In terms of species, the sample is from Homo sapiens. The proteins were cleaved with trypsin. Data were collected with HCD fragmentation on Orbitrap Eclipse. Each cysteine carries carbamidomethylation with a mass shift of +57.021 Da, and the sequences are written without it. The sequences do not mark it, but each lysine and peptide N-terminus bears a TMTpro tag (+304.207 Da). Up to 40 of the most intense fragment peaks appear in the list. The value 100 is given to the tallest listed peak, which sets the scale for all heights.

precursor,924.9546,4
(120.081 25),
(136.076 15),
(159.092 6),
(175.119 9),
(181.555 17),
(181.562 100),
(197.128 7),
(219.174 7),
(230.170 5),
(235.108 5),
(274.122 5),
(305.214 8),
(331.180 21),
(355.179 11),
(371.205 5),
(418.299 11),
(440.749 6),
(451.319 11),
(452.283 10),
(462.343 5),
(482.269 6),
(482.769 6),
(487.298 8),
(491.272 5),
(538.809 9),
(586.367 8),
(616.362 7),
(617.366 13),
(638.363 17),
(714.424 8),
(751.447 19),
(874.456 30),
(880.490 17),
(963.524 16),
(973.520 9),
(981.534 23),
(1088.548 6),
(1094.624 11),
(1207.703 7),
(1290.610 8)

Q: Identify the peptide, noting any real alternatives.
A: FWLETLLCLIGESFDDYSDDVCGAVVNVR
Certainty: secure

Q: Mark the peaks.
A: {"imm(F)": 120.081, "imm(Y)": 136.076, "imm(W)": 159.092, "y1+": 175.119, "int(SF)": 235.108, "int(LC)": 274.122, "whole tag": 305.214, "y3-NH3+": 371.205, "b1+": 452.283, "y4+": 487.298, "y5+": 586.367, "b2+": 638.363, "y7+": 714.424, "b3+": 751.447, "y8+": 874.456, "b4+": 880.490, "b5-H2O+": 963.524, "y9+": 973.520, "b5+": 981.534, "y10+": 1088.548, "b6+": 1094.624, "b7+": 1207.703, "y12+": 1290.610}

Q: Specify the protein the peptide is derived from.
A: Eukaryotic translation initiation factor 4E (EIF4E, P06730), residues 129 to 157.

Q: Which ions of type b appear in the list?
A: b1, b2, b3, b4, b5, b6 and b7.

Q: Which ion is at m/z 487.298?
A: m/z 487.298 is y4+: the last 4 residues (VNVR), charge 1+.